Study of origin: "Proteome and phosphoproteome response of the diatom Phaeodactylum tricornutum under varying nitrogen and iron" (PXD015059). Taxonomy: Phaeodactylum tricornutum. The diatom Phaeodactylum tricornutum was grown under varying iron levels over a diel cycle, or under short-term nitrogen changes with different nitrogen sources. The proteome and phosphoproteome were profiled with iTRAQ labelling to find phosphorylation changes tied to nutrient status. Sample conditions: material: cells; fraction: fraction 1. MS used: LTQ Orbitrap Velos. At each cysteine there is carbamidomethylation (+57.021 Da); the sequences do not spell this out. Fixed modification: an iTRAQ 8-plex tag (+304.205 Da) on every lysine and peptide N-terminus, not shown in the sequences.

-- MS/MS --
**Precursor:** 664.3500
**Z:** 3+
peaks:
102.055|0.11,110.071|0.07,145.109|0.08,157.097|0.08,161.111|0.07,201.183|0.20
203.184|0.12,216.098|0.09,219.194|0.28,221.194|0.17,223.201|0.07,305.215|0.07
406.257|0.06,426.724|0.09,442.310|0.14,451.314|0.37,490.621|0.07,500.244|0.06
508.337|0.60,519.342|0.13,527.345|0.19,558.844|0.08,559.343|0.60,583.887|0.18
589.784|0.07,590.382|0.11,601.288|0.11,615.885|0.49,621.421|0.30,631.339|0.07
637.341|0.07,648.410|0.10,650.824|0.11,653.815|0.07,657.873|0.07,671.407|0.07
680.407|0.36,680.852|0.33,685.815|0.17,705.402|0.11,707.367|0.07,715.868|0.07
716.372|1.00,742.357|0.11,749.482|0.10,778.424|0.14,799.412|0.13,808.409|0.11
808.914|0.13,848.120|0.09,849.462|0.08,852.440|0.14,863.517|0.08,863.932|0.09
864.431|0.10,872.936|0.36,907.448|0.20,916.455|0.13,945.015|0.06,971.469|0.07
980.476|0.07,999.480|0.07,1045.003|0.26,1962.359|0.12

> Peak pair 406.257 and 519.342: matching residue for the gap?
Gap: 113.085 | Match: leucine or isoleucine (L/I) | Residue mass: 113.084

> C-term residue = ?
Lysine, symbol K.

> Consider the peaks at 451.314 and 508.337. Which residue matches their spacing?
The peaks are 57.023 apart, matching glycine (G) with residue mass 57.021.

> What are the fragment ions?
immonium E	102.055
cleaved tag	305.215
b1	406.257
y1	451.314
y2	508.337
b2	519.342
b3	590.382
y3	621.421
b4	705.402
y4	749.482
b5	852.440
y5	863.517
a6	971.469
b6	999.480

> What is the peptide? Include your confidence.
TLADM(ox)M(ox)ENQLGK
Certainty: 0.99